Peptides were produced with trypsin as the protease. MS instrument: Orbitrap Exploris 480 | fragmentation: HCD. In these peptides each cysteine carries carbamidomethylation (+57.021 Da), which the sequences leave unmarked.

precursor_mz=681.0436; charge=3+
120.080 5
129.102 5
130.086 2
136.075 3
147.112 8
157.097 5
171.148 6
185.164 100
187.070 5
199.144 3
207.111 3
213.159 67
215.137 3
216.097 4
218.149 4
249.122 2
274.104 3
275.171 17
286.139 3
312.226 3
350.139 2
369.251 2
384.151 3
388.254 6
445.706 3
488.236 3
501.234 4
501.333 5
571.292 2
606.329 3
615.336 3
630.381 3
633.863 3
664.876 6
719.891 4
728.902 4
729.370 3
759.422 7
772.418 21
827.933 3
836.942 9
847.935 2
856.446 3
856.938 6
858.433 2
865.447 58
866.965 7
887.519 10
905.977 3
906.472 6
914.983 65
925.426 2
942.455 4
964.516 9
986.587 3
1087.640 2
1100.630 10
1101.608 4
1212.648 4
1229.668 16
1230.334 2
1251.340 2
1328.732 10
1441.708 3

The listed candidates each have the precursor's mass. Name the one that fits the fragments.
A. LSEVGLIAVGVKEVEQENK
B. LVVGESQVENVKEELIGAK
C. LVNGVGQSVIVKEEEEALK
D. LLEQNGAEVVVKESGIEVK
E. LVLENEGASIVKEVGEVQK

Result: B, LVVGESQVENVKEELIGAK.

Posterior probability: 0.99
Labelled peaks: y(1) 147.112; y(2) 218.149; y(3) 275.171; y(4) 388.254; y(5) 501.333; y(6) 630.381; y(7) 759.422; y(8) 887.519; y(9) 986.587; y(10) 1100.630; y(11) 1229.668; y(11)++ 615.336; y(12) 1328.732; y(12)++ 664.876; y(13)++ 728.902; y(14)++ 772.418; y(15)++ 836.942; y(16)++ 865.447; y(17)++ 914.983; y(18)++ 964.516; b(2) 213.159; b(3) 312.226; b(4) 369.251; y(1)-H2O 129.102; y(1)-NH3 130.086; y(11)-NH3 1212.648; y(11)-H2O++ 606.329; y(13)-H2O++ 719.891; y(15)-H2O++ 827.933; y(16)-H2O++ 856.446; y(16)-NH3++ 856.938; y(17)-H2O++ 905.977; y(17)-NH3++ 906.472; a(2) 185.164; internal-VG 157.097; internal-VV-CO 171.148; internal-GE 187.070; internal-VV 199.144; internal-SQ 216.097; internal-GES 274.104; internal-VGE 286.139